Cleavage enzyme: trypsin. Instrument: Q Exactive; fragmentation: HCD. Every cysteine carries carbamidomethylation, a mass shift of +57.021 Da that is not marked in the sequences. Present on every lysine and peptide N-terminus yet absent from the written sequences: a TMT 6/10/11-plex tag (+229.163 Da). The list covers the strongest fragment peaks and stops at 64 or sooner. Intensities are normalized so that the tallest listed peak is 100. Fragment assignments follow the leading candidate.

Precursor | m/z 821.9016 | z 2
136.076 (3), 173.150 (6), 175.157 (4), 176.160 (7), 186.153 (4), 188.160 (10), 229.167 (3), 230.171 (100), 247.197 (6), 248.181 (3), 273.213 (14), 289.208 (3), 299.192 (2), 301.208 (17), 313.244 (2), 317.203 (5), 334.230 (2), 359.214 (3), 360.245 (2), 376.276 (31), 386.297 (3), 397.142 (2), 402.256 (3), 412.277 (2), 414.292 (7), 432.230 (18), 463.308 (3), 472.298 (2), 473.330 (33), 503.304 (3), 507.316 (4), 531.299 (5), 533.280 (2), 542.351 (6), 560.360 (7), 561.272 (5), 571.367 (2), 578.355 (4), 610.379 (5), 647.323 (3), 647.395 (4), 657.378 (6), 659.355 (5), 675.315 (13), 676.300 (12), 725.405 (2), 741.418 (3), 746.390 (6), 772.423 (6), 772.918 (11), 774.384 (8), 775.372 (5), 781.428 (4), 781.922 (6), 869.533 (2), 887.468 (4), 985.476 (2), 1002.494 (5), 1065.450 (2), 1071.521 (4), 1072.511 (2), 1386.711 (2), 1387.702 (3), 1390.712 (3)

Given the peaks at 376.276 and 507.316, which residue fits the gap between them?
For a gap of 131.040, the match is methionine (M), with residue mass 131.040.

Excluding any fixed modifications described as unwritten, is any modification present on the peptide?
Yes (phosphorylation on Y5).

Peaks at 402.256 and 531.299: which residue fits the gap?
Measured gap 129.043 versus residue mass 129.043: a match to glutamate (E).

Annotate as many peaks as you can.
y1 at 376.28, y2 at 507.32, y3 at 578.36, y4 at 741.42, b1 at 301.21, b2 at 402.26, b3 at 531.30, b4 at 659.36, b6 at 1065.45, a1 at 273.21, a3 at 503.30, prec-H3PO4²⁺ at 772.92, Y immonium at 136.08, tag ion at 230.17

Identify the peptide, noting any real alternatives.
ATEQY[Phospho]YAMK, probable

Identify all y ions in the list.
y1, y2, y3 and y4.

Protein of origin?
cAMP-dependent protein kinase catalytic subunit beta (Prkacb, P68181), residues 65 to 73.

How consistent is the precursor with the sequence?
Theoretical m/z = 821.9012, thus error = +0.4 ppm.